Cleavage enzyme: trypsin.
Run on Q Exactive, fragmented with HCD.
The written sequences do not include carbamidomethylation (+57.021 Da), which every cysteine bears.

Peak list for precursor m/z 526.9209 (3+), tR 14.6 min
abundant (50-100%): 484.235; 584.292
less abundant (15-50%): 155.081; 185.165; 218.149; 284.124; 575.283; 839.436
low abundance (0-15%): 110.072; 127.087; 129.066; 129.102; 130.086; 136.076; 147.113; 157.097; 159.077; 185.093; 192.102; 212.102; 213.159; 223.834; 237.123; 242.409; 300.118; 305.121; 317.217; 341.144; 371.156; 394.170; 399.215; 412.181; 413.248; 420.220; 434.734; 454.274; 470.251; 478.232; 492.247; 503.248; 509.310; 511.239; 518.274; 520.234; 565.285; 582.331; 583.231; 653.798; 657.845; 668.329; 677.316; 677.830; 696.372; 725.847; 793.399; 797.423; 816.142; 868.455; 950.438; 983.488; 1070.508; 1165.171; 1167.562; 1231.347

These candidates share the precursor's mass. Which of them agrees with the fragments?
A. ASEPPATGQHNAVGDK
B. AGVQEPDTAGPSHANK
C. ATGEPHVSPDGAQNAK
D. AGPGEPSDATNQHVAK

D, AGPGEPSDATNQHVAK. The matched b and y ions number 2 for A, 3 for B, 2 for C and 19 for D.

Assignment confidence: 0.99
Peak identities: imm. H (110.072); internal GP-28 (127.087); b2 (129.066); y1-18 (129.102); y1-17 (130.086); y1 (147.113); internal GP (155.081); internal PS-28 (157.097); internal PS (185.093); internal GPG (212.102); y2 (218.149); internal PGE (284.124); internal PSD (300.118); y3 (317.217); internal GPGE (341.144); internal GEPS (371.156); b5-18 (394.170); y7^2+ (399.215); b5 (412.181); y8^2+ (434.734); y4 (454.274); y14^3+ (484.235); y9^2+ (492.247); y11-18^2+ (575.283); y5 (582.331); internal PGEPSD (583.231); y11^2+ (584.292); y13^2+ (677.316); y6 (696.372); y14^2+ (725.847); y7 (797.423); y8 (868.455); y9 (983.488); y10 (1070.508); y11 (1167.562)